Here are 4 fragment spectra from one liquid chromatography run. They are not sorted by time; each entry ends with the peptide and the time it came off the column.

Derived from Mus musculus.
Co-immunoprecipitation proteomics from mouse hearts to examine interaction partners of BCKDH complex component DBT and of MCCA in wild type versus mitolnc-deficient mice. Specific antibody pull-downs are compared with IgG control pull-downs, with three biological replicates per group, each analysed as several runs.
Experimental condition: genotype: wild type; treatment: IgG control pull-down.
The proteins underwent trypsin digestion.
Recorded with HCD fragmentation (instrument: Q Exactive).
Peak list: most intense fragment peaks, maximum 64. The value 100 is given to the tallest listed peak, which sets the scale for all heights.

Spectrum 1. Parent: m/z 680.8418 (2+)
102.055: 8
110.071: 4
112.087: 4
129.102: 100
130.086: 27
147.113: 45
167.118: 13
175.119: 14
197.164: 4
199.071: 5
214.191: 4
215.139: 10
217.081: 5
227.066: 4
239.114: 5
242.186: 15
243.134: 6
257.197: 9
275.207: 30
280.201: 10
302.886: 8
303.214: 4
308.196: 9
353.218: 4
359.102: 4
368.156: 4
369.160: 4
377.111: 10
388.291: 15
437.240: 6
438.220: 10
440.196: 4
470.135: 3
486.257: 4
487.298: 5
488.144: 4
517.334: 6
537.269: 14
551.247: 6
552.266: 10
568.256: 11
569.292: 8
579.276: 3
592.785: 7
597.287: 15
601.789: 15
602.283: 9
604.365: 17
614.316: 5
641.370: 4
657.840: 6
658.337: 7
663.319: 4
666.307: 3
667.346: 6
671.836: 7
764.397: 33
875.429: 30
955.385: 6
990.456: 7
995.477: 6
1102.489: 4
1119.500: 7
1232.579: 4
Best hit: KLEDE[Dehydrated]C[Carbamidomethyl]SELKK
Chance of being right: 90%
Explained peaks: 129.102 (y1-H2O); 147.113 (y1); 764.397 (y6); 275.207 (y2); 875.429 (y7); 130.086 (y1-NH3); 604.365 (y5); 388.291 (y3); 597.287 (b5); 242.186 (b2); 377.111 (internal-C[Carbamidomethyl]SE); 215.139 (internal-LE-CO); 438.220 (y7(2+)); 257.197 (y2-H2O); 569.292 (a5); 102.055 (imm(E)); 671.836 (prec-H2O(2+)); 1119.500 (y9); 990.456 (y8); 243.134 (internal-LE); 517.334 (y4); 551.247 (y9-H2O(2+)); 955.385 (b8-H2O); 217.081 (internal-SE); 199.071 (internal-DE[Dehydrated]-CO); 359.102 (internal-E[Dehydrated]C[Carbamidomethyl]S); 227.066 (internal-DE[Dehydrated]); 486.257 (b4); 488.144 (internal-E[Dehydrated]C[Carbamidomethyl]SE); 1232.579 (y10); 353.218 (b3-H2O); 214.191 (a2); 579.276 (b5-H2O)
Eluted at 9.1 min

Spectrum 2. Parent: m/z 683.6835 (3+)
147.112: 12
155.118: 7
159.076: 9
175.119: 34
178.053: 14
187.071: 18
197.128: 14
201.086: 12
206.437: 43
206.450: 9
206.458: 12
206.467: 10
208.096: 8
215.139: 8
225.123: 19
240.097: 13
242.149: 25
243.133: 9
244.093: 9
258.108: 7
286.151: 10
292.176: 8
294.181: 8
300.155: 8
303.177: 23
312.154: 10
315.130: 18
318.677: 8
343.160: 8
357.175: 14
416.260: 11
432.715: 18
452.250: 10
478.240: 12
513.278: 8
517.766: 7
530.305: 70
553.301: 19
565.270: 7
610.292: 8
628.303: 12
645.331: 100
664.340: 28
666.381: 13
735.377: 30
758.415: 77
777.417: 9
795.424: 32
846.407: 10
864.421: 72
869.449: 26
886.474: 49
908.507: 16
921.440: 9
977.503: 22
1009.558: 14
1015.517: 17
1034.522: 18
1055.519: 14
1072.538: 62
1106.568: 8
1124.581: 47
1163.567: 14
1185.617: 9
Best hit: [Delta:H(2)C(2)]-KHADSVAELGEQIDNLQR
Chance of being right: 85%
Explained peaks: 645.331 (y5); 758.415 (y6); 864.421 (b8); 530.305 (y4); 1072.538 (y9); 886.474 (y7); 175.119 (y1); 735.377 (b7); 664.340 (b6); 869.449 (y7-NH3); 242.149 (internal-QI); 303.177 (y2); 977.503 (b9); 225.123 (internal-EL-H2O); 187.071 (internal-AD); 432.715 (b8(2+)); 315.130 (internal-GEQ); 1034.522 (b10); 1015.517 (y8); 357.175 (internal-QID); 1163.567 (b11); 1055.519 (y9-NH3); 240.097 (internal-EQ-H2O); 478.240 (b4); 201.086 (internal-AE); 628.303 (y5-NH3); 416.260 (y3); 846.407 (b8-H2O); 286.151 (y2-NH3); 159.076 (internal-AD-CO); 1185.617 (y10); 243.133 (internal-EL); 300.155 (internal-VAE); 343.160 (internal-IDN); 513.278 (y4-NH3); 215.139 (internal-EL-CO); 292.176 (b2); 517.766 (b10(2+)); 258.108 (internal-EQ); 155.118 (b1); 565.270 (b5)
Eluted at 23.7 min

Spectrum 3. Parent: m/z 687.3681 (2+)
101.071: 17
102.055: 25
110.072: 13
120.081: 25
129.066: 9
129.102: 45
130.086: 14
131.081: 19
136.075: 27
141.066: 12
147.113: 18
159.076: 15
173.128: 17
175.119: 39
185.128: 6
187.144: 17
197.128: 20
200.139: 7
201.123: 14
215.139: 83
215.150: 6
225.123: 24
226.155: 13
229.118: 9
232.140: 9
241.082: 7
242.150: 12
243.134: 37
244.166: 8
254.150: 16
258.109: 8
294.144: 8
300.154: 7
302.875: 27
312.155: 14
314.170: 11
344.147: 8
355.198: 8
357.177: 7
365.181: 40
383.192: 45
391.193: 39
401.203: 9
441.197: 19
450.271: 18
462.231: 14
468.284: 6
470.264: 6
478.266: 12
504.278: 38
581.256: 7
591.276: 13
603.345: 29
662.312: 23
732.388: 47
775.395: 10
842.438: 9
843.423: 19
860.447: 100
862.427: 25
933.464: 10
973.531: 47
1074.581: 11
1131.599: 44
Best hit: ELGTIQQ[Deamidated]VISER
Chance of being right: 99%
Explained peaks: 860.447 (y7); 215.139 (a2); 973.531 (y8); 732.388 (y6); 383.192 (b4-H2O); 1131.599 (y10); 391.193 (y3); 175.119 (y1); 504.278 (y4); 243.134 (b2); 603.345 (y5); 102.055 (a1); 225.123 (b2-H2O); 843.423 (y7-NH3); 131.081 (internal-GT-CO); 101.071 (imm(Q)); 173.128 (internal-IS-CO); 159.076 (internal-GT); 201.123 (internal-IS); 242.150 (internal-IQ); 478.266 (y8-H2O(2+)); 141.066 (internal-GT-H2O); 1074.581 (y9); 229.118 (internal-Q[Deamidated]V); 842.438 (y7-H2O); 401.203 (b4); 258.109 (internal-QQ[Deamidated]); 357.177 (internal-QQ[Deamidated]V); 300.154 (b3); 470.264 (internal-IQQ[Deamidated]V)
Eluted at 25.3 min

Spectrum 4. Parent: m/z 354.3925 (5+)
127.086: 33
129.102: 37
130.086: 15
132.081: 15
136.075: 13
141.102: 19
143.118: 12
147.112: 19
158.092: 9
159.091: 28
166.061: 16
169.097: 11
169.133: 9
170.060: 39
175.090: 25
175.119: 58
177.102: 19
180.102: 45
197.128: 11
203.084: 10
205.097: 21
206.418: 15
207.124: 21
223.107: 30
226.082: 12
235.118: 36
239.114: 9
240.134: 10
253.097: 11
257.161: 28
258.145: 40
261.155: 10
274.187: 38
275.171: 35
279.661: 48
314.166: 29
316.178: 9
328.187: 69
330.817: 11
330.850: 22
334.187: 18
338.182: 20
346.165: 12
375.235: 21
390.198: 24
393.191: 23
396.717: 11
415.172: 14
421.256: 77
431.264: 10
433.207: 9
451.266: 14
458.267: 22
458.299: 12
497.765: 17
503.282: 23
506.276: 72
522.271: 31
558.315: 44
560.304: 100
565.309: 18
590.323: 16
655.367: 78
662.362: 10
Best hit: LM[Oxidation]TNLK[Carbamidomethyl]TTHPHFVR
Chance of being right: 90%
Explained peaks: 655.367 (y5); 421.256 (y3); 328.187 (y5(2+)); 175.119 (y1); 279.661 (y4(2+)); 558.315 (y4); 274.187 (y2); 257.161 (y2-NH3); 497.765 (y8(2+)); 590.323 (y9(2+)); 396.717 (y6(2+)); 197.128 (b2-CH4SO); 158.092 (y1-NH3)
Eluted at 11.5 min